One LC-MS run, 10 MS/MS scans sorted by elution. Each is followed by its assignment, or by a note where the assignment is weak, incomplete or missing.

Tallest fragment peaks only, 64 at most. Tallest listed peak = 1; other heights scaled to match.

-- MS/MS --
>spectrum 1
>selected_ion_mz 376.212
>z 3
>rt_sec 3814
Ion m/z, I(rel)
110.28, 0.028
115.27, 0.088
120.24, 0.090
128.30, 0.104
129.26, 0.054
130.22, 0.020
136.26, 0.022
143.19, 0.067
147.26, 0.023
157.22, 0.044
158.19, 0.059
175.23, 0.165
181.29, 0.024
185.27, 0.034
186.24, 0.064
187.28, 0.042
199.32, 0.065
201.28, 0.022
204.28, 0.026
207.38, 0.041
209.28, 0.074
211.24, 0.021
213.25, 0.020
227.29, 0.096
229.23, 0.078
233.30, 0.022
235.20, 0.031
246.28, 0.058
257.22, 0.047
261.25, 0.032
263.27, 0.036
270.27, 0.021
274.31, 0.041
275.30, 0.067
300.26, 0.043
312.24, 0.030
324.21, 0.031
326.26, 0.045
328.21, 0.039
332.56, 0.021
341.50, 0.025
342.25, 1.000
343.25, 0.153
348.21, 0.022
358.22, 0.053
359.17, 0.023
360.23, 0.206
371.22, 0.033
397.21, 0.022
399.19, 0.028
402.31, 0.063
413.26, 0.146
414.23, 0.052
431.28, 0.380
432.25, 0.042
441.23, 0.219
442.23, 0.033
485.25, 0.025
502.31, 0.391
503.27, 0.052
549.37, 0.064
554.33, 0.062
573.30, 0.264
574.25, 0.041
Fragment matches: 342.25 b3 or y3-H2O; 502.31 y5; 431.28 y4; 573.30 y6; 441.23 b4; 360.23 y3; 175.23 y1; 413.26 y4-H2O or a4; 227.29 b2; 554.33 b5; 246.28 y2; 503.27 y5 iso1; 574.25 y6 iso1; 442.23 b4 iso1; 324.21 b3-H2O
Best match: (ac)-LADVLAAANAR, probability 0.90
PTMs: acetylation on the N-terminus
Formula: C48H83N15O16
Calculated monoisotopic mass: 1125.6142 Da

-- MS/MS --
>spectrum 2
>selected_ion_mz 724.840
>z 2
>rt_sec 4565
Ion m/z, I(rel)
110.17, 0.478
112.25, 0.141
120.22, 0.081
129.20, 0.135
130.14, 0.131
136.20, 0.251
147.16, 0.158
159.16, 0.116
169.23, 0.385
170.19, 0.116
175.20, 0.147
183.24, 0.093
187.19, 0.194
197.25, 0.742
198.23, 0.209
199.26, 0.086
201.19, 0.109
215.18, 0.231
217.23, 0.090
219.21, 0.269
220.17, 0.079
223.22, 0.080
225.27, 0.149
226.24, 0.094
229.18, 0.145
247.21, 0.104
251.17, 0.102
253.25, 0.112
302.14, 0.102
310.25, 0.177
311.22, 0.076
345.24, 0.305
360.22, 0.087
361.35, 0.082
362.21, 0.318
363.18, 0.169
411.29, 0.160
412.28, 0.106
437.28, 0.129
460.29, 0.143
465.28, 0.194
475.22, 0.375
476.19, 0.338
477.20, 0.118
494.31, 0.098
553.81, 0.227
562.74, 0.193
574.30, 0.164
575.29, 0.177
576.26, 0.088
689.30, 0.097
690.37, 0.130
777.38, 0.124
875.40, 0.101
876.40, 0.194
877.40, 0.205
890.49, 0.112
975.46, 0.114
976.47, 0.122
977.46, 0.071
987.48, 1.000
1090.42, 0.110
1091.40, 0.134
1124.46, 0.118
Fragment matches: 197.25 b2; 169.23 a2; 475.22 b4; 345.24 y5++; 136.20 Imm-Y; 310.25 y2; 574.30 y4 or b5; 411.29 y3; 147.16 y1; 112.25 a1; 129.20 y1-H2O; 159.16 Imm-W; 875.40 y6 or b7; 689.30 y5; 360.22 b3
Best match: (+26)-LGYDVWDYTYK, probability 0.90
PTMs: an acetaldehyde adduct on the N-terminus
Calculated monoisotopic mass: 1447.6660 Da
Protein match: Uncharacterized protein (SPN3US_0201, G5DEU4)

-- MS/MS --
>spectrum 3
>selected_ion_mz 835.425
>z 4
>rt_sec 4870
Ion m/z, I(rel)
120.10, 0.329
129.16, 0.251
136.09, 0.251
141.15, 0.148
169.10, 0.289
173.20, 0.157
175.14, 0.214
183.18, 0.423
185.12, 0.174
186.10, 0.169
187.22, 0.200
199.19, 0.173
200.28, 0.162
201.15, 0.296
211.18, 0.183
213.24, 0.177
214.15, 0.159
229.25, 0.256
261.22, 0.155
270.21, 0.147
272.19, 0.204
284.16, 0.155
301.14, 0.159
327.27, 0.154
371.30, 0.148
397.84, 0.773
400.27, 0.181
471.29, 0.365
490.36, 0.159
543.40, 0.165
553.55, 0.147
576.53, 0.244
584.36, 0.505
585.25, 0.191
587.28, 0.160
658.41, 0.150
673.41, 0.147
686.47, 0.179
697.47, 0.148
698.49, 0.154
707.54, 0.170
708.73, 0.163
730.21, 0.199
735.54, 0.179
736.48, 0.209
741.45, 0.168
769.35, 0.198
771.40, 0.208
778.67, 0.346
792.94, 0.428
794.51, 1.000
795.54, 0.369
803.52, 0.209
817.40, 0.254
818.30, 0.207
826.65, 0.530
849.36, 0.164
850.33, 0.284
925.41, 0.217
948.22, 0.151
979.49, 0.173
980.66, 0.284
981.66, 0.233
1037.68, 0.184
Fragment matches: 794.51 y7; 397.84 y7++; 584.36 y5; 795.54 y7 iso1; 471.29 y4; 778.67 b15++; 120.10 Imm-F; 201.15 a2; 229.25 b2; 576.53 y11++; 175.14 y1; 272.19 y2; 769.35 b15-H2O++; 585.25 y5 iso1; 400.27 y3; 979.49 y9; 707.54 y13++; 490.36 y9++; 697.47 y6
Best match: IDPATGEQEIAHHVGEQIFDGN(deam)GQPIIAKPR, probability 0.85; or other, probability 0.15
PTMs: deamidation on N22
Formula: C146H228N42O48
Calculated monoisotopic mass: 3337.6691 Da
Protein match: Putative virion structural protein 2 (SPN3US_0048, G5DEE1)

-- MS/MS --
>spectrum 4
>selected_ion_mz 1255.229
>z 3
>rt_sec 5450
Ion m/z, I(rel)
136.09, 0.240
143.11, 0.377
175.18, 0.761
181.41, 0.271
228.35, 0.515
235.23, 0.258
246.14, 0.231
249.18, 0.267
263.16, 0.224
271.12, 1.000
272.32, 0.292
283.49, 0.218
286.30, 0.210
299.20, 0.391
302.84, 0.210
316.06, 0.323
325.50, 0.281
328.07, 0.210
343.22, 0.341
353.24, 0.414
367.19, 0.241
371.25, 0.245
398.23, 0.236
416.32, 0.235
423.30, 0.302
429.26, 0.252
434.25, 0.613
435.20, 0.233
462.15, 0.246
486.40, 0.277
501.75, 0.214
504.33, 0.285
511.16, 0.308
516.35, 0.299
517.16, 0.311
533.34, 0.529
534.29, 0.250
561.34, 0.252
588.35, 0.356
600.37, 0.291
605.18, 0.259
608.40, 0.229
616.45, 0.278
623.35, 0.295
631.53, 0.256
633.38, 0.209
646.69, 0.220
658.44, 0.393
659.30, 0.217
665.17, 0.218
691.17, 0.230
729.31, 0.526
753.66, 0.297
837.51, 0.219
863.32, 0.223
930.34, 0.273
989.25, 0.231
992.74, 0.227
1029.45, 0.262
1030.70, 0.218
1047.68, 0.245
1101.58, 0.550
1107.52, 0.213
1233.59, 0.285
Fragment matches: 271.12 a4; 175.18 y1; 434.25 a5; 1101.58 y10; 533.34 a6; 729.31 y6; 299.20 b4; 600.37 y5; 561.34 b6; 462.15 b5; 136.09 Imm-Y; 246.14 y2; 863.32 y23+++
Best match: GAGIYVLDSADNNEMEGADVNHC(cam)NDAGPFELLQAR at M+1, probability 0.70; or GAGIYVLDSADNNEMEGADVN(deam)HC(cam)NDAGPFELLQAR, probability 0.10; or GAGIYVLDSADNNEMEGADVNHC(cam)N(deam)DAGPFELLQAR, probability 0.05; or other, probability 0.15

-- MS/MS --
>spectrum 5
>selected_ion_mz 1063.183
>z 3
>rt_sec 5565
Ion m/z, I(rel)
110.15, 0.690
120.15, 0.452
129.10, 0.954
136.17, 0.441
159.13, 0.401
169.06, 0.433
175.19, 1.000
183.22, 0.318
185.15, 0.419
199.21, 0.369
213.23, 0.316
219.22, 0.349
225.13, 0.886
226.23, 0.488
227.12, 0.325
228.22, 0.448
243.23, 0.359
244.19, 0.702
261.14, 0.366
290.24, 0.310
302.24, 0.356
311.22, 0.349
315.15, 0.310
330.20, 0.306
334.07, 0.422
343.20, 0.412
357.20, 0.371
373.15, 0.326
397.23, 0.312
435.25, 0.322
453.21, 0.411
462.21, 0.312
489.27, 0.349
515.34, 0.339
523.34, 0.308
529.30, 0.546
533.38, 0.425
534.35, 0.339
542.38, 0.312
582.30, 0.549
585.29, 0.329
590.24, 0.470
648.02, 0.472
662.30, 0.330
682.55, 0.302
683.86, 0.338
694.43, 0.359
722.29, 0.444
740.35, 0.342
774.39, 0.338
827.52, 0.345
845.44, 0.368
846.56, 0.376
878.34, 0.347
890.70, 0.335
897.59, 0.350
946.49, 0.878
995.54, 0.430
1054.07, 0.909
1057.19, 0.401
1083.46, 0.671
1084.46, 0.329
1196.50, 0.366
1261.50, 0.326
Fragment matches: 175.19 y1; 946.49 y8; 110.15 Imm-H; 1083.46 y9; 590.24 y4; 120.15 Imm-F; 136.17 Imm-Y; 533.38 b5; 334.07 b3; 159.13 Imm-W; 1057.19 precursor-H2O+++; 845.44 y7; 1196.50 y10; 219.22 b2; 774.39 y6; 1084.46 y9 iso1; 462.21 b4; 290.24 y2
Best match: FADKADC(cam)AAITEIYNHAVLHTAAIWNDR at M+1, probability 0.95
PTMs: carbamidomethylation on C7
Formula: C141H212N40O43S
Calculated monoisotopic mass: 3185.5353 Da

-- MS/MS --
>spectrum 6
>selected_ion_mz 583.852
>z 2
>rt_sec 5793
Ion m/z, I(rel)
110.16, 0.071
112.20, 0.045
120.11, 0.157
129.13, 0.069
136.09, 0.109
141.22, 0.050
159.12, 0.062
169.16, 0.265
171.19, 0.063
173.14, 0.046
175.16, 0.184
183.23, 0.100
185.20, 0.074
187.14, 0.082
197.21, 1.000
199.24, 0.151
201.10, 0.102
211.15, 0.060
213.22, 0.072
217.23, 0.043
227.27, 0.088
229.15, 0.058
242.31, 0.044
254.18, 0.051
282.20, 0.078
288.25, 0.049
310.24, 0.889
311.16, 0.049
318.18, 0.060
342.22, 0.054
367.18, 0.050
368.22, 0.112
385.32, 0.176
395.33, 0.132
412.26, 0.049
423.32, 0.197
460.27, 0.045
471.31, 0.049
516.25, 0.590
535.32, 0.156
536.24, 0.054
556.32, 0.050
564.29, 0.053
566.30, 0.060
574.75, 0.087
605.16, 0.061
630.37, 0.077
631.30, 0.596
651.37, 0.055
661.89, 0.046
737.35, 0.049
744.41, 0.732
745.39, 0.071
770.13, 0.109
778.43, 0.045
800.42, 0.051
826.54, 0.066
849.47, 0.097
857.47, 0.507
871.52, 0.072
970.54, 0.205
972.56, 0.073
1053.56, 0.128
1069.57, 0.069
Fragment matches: 197.21 b2; 310.24 b3; 744.41 y6; 631.30 y5; 516.25 y4; 857.47 y7; 169.16 a2; 970.54 y8; 423.32 b4; 175.16 y1; 385.32 y3; 395.33 a4; 368.22 y3-NH3; 574.75 precursor-H2O++; 282.20 a3; 745.39 y6 iso1; 651.37 b6; 367.18 y3-H2O; 288.25 y2; 112.20 a1
Best match: (+26)-IGLLLDMPLR, probability 0.80; or other, probability 0.20

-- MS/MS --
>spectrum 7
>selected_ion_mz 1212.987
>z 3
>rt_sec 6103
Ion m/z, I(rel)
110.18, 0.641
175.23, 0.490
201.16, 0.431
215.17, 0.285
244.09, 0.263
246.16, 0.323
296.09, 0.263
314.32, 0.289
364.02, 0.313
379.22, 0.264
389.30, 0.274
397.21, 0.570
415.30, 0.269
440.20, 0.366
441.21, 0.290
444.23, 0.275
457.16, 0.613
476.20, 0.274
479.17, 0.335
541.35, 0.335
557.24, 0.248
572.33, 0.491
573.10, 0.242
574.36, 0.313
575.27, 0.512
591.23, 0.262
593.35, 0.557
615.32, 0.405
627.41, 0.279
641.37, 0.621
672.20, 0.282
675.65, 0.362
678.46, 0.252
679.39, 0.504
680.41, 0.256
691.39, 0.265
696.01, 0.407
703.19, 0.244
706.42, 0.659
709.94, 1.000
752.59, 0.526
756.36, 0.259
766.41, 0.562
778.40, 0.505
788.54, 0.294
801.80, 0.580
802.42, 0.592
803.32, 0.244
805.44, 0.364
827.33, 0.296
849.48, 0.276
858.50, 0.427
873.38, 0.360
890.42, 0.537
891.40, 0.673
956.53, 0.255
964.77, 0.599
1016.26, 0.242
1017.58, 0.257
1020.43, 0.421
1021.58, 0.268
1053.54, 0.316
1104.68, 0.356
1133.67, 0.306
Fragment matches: 891.40 b8; 706.42 y19+++; 110.18 Imm-H; 964.77 y17++; 175.23 y1; 201.16 b2; 675.65 y5; 1104.68 y9; 574.36 y4; 788.54 y6; 314.32 b3; 389.30 y3; 415.30 b4; 296.09 b3-H2O; 1017.58 y8
Best match: EALTFDDVLLVPAHSTVLPNTADLSTQLTK(cam)TIR, probability 0.40; or other, probability 0.60

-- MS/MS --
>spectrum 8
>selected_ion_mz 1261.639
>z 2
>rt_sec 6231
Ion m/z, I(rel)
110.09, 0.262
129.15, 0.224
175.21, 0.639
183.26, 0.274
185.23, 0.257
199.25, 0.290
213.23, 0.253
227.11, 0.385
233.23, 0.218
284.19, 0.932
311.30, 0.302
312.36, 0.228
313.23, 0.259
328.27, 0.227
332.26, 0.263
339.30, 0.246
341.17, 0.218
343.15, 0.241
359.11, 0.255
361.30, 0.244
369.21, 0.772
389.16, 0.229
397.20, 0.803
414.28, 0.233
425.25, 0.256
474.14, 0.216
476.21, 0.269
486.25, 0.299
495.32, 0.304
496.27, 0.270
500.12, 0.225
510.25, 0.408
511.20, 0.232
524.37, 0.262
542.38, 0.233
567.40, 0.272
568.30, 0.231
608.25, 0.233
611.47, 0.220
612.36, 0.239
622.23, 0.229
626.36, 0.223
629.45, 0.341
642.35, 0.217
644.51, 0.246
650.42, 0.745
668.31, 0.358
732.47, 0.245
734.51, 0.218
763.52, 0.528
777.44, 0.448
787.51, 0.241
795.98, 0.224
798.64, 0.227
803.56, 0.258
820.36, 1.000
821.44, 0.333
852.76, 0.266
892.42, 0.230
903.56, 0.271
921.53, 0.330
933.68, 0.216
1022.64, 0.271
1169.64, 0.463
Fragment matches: 820.36 y8; 284.19 b3; 397.20 b4; 369.21 a4; 650.42 b7-H2O; 175.21 y1; 763.52 b8-H2O; 1169.64 y11; 510.25 b5; 227.11 b2; 668.31 b7; 821.44 y8 iso1; 921.53 y9; 199.25 a2; 567.40 b6; 903.56 y9-H2O; 1022.64 y10; 852.76 b9; 361.30 y3; 343.15 y3-H2O
Best match: (+26)-AEGILGTIAGDDTIFTTPASGFSVR, probability 0.90
PTMs: an acetaldehyde adduct on the N-terminus
Calculated monoisotopic mass: 2521.2700 Da

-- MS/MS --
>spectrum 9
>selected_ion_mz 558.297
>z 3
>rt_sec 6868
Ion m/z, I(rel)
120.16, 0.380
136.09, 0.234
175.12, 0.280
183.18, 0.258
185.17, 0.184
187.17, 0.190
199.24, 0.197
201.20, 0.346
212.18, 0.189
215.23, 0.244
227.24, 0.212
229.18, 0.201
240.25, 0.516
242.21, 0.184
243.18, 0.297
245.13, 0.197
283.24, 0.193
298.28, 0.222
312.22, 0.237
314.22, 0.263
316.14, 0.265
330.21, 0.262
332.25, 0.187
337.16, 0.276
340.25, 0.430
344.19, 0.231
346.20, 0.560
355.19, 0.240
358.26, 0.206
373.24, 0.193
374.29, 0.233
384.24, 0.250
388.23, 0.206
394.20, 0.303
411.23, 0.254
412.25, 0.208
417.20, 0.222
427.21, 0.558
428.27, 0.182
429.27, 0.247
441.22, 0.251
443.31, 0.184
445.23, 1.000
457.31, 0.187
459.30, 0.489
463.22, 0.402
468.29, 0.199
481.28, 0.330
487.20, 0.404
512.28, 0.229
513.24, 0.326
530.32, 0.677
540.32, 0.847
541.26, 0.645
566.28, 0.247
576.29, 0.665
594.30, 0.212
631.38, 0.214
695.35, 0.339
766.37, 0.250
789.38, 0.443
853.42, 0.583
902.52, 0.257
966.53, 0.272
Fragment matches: 540.32 y9++; 853.42 y7; 427.21 y7++; 240.25 b2; 463.22 b5-H2O; 695.35 y5; 481.28 b5; 394.20 b4; 175.12 y1; 337.16 b3; 966.53 y8; 411.23 b8++; 766.37 y6; 566.28 y4; 417.20 y3-H2O; 594.30 b6; 212.18 a2
Best match: (+26)-VNPGSIILSAEMM(ox)LR, probability 0.55; or (+26)-VNPGSIILSAEM(ox)MLR, probability 0.30

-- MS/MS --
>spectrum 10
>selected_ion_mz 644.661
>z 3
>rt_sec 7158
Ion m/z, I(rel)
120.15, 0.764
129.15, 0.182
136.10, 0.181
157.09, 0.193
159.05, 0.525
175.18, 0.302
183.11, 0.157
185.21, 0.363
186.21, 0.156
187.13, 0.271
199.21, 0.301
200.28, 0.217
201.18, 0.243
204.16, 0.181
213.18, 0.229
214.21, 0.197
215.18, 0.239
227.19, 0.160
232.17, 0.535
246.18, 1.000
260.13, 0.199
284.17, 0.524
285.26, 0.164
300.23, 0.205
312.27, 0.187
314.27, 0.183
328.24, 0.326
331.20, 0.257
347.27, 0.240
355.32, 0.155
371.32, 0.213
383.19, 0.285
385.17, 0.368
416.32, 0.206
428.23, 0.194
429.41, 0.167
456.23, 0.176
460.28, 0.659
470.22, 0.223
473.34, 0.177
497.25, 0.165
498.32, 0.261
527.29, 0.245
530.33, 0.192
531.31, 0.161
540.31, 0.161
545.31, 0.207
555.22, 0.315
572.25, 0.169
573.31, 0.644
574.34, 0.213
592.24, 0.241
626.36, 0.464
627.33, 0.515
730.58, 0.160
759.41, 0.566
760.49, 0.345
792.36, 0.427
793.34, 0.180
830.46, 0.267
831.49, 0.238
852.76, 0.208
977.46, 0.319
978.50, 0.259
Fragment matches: 120.15 Imm-F; 460.28 y4; 573.31 y5; 759.41 y6; 232.17 y2; 159.05 Imm-W; 760.49 y6 iso1; 977.46 y8; 555.22 b6-NH3; 175.18 y1; 830.46 y7; 331.20 a4; 347.27 y3; 260.13 b3; 428.23 b9++; 157.09 y1-H2O; 473.34 b5; 456.23 b5-NH3; 572.25 b6
Best match: GSDVNVPDAVFAWLLDGR at M+1, probability 0.99
PTMs: none
Formula: C87H131N23O27
Calculated monoisotopic mass: 1929.9585 Da

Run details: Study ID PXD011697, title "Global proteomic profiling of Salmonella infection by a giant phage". The sample material stems from Salmonella phage SPN3US. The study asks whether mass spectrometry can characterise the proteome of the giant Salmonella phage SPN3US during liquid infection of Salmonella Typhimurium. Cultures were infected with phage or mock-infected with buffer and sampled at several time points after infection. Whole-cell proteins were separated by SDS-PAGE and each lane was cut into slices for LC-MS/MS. Sample conditions: material: cells; medium: M9CA medium with glucose. Enzymatic digestion was performed using trypsin. Spectra were acquired on Orbitrap Fusion Lumos. MS2 resolution: low (0.5 m/z tolerance).